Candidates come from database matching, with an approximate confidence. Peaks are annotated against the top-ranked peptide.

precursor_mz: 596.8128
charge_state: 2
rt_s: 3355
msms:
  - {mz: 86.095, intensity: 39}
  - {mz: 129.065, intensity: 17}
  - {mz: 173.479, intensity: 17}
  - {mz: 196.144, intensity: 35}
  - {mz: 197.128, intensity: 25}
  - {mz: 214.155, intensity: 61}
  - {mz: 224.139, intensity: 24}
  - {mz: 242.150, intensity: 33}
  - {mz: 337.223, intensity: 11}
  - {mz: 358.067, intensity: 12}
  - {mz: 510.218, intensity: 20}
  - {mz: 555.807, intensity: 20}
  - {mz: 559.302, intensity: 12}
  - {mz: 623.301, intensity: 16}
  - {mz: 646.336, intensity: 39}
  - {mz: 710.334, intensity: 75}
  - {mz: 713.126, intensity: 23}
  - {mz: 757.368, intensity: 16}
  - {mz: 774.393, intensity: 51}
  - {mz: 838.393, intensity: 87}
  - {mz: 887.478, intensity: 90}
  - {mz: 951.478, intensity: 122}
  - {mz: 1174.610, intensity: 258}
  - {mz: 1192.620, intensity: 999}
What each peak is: 510.218 y4, 623.301 y5 +I, 710.334 y6 +S, 838.393 y7 +Q, 951.478 y8 +I, 242.150 b2 +QI, 559.302 y5-CH4SO, 646.336 y6-CH4SO, 774.393 y7-CH4SO, 887.478 y8-CH4SO, 224.139 b2-H2O, 337.223 b3-H2O, 214.155 a2, 1192.620 precursor, 86.095 L/I immonium
ID: QIIQSIRM[Oxidation]GM, fair; QIIQSIRMGM[Oxidation], speculative
These differ only in where the modification sits.
Precursor neutral mass: 1191.611 Da

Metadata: In terms of species, the sample is from Homo sapiens. Sample conditions: run type: fraction series; strain: SK-N-MC expressing HLA-A*02:01; material: cells; health: Ewing sarcoma; treatment: untreated; extract: HLA class I peptides (bb7.2 immunoprecipitation); fraction: 3. A protease was not used on the sample before the peptides were measured. Mass spectrometer: Orbitrap Fusion.